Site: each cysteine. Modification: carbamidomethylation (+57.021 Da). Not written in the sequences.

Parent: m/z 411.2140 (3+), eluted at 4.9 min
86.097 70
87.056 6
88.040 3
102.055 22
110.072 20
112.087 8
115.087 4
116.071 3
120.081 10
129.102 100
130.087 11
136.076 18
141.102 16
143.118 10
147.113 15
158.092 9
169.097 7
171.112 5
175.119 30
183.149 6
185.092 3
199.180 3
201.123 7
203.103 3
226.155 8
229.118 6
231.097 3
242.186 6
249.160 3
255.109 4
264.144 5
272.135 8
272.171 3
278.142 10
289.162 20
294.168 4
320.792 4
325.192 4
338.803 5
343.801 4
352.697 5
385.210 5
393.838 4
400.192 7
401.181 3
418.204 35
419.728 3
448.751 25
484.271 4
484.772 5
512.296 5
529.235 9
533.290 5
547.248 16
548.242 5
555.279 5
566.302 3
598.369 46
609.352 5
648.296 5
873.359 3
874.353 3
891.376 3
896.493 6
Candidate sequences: {"IKVENTEENR": "99%"}
Modifications: none
Formula: C50H86N16O20
Calculated monoisotopic mass: 1230.6204 Da
Bonds covered: 7 of 9
Source protein: Fructose-bisphosphate aldolase B (Aldob, Q91Y97)
Residues: 47-56
Protein's organism: Mus musculus
Residues whose order the peaks leave open: I1-K2, E4-N5
Labelled peaks: y1 175.119, y2 289.162, y3 418.204, y4 547.248, y5 648.296, y7 891.376, b2 242.186, y1-NH3 158.092, y2-NH3 272.135, y3-H2O 400.192, y3-NH3 401.181, y4-H2O 529.235, y7-NH3 874.353, imm L/I 86.097, imm N 87.056, imm E 102.055, imm R-NH3 112.087

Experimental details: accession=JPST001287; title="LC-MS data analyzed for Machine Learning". Organism of origin: Mus musculus. Sample details: strain: C57BL/6; material: liver; health: healthy adult male; extract: tryptic and Lys-C peptides. Cleavage enzyme: trypsin. Instrument for these spectra: Q Exactive.